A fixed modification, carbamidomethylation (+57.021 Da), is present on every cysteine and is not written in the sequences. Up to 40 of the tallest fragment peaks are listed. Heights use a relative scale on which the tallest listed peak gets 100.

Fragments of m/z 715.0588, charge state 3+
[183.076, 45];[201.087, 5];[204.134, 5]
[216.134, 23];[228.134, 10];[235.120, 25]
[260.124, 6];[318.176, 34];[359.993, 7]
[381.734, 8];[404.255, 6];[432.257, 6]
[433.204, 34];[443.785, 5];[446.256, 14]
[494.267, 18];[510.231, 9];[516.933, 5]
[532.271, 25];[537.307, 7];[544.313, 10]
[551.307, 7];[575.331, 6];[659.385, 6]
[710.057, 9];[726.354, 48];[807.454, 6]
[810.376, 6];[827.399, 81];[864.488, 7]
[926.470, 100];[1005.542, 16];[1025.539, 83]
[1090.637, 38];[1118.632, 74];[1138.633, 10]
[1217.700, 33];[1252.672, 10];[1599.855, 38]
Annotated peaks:
mz,ion
204.134,y2
318.176,y3
433.204,y4
532.271,y5
726.354,y7
827.399,y8
926.470,y9
1025.539,y10
1138.633,y11
1252.672,y12
1599.855,y15
864.488,y16++
201.087,b2
544.313,b5
446.256,b8++
1005.542,b9
1118.632,b10
1217.700,b11
810.376,y8-NH3
183.076,b2-H2O
494.267,b9-H2O++
551.307,b10-NH3++
260.124,a3
1090.637,a10
216.134,SK internal
228.134,LN internal
235.120,PH internal
575.331,PHLNI internal
Sequence: [Acetyl]-SASKKPHLNIVVTGHVDNGK
Confidence: very strong, 99%
Calculated monoisotopic mass: 2142.1546 Da
Error: +0.0 ppm
From protein: Elongation factor 1-alpha (ef1a, A0A060HQ54)
Taxon: Nitrososphaera viennensis
Order not shown by the fragments: S1-A2, S3-K4, P6-L8, G14-H15, G19-K20

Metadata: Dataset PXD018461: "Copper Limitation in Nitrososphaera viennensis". The analysed material came from Nitrososphaera viennensis EN76. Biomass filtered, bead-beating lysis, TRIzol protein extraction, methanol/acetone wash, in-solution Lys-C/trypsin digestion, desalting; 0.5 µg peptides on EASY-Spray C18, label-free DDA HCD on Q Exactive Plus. The sample: strain: EN76; material: cells; treatment: copper limitation (TETA chelator); time: 13 days; extract: TRIzol protein extract. Digestion was done with trypsin. Measurements were performed with Q Exactive Plus as the instrument. The software merged each recognised isotope cluster into one peak at charge 1.